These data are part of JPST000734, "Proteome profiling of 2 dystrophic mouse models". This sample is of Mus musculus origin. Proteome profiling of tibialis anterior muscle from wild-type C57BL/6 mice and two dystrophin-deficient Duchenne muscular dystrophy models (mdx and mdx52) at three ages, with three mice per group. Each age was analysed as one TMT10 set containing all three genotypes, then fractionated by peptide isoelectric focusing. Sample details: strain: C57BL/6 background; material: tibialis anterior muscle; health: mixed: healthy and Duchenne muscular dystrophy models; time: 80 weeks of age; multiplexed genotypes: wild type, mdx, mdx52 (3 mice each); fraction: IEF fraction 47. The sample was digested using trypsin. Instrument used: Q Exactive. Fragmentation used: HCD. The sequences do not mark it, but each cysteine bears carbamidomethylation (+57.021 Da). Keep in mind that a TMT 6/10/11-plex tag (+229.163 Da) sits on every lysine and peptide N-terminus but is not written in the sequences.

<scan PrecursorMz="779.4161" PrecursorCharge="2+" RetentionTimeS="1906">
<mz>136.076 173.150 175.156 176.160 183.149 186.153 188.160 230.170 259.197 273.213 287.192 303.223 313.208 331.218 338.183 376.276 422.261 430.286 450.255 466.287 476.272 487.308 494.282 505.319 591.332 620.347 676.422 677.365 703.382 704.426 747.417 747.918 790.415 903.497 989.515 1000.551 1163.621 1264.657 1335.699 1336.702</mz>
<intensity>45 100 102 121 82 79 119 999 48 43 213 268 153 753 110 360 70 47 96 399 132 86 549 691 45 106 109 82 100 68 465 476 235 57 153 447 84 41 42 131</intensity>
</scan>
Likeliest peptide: TYPISM[+15.9949]DEK
Assignment confidence: 99%
Also possible: -
Mods: oxidation on M6
Calculated monoisotopic mass: 1556.8162 Da
Intensity explained: 78%
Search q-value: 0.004
Measured neutral mass: 1556.818 Da
Fragment ions: 230.170 = intact tag; 331.218 = b1; 505.319 = y2; 494.282 = b2; 747.918 = precursor-CH4SO^2+ 13C; 747.417 = precursor-CH4SO^2+; 1000.551 = y7-CH4SO; 466.287 = a2; 376.276 = y1; 303.223 = a1; 790.415 = y5-CH4SO; 989.515 = b7-CH4SO; 476.272 = b2-H2O; 620.347 = y3; 703.382 = y4-CH4SO; 487.308 = y2-H2O; 1163.621 = y8-CH4SO; 903.497 = y6-CH4SO; 136.076 = immonium Y; 591.332 = b3